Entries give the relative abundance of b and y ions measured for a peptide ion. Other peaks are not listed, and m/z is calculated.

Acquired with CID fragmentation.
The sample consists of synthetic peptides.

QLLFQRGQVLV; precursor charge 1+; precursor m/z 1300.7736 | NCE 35
630.361[0.02] (b5)
671.420[0.08] (y6)
786.462[0.23] (b6)
799.478[0.05] (y7)
843.484[0.11] (b7)
946.547[0.10] (y8)
971.542[0.12] (b8)
1059.631[0.12] (y9)
1070.611[0.21] (b9)
1172.715[0.09] (y10)
1183.695[1.00] (b10)

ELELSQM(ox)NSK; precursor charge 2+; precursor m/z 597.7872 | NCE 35
234.145[0.03] (y2)
243.134[0.09] (b2)
312.145[0.01] (y5(2+))
348.188[0.07] (y3)
355.661[0.06] (y6(2+))
372.177[0.10] (b3)
412.203[0.12] (y7(2+))
476.724[0.16] (y8(2+))
485.261[0.05] (b4)
495.223[0.20] (y4)
572.293[0.05] (b5)
623.282[0.30] (y5)
700.351[0.02] (b6)
710.314[1.00] (y6)
823.398[0.39] (y7)
847.387[0.02] (b7)
952.440[0.17] (y8)
961.430[0.02] (b8)
1048.462[0.02] (b9)

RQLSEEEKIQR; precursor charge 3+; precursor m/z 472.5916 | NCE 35
175.119[0.13] (y1)
208.634[0.03] (y3(2+))
243.145[0.02] (b4(2+))
272.682[0.17] (y4(2+))
285.167[0.09] (b2)
303.178[0.38] (y2)
337.203[0.27] (y5(2+))
398.251[0.15] (b3)
401.725[0.11] (y6(2+))
416.262[1.00] (y3)
436.709[0.02] (b7(2+))
485.283[0.09] (b4)
500.757[0.02] (b8(2+))
509.762[0.03] (y8(2+))
544.357[0.31] (y4)
557.299[0.12] (b9(2+))
566.304[0.03] (y9(2+))
614.326[0.50] (b5)
621.328[0.06] (b10(2+))
630.333[0.08] (y10(2+))
673.399[0.16] (y5)
743.368[0.65] (b6)
802.442[0.04] (y6)
872.411[0.33] (b7)
931.484[0.01] (y7)
1000.506[0.03] (b8)
1018.516[0.01] (y8)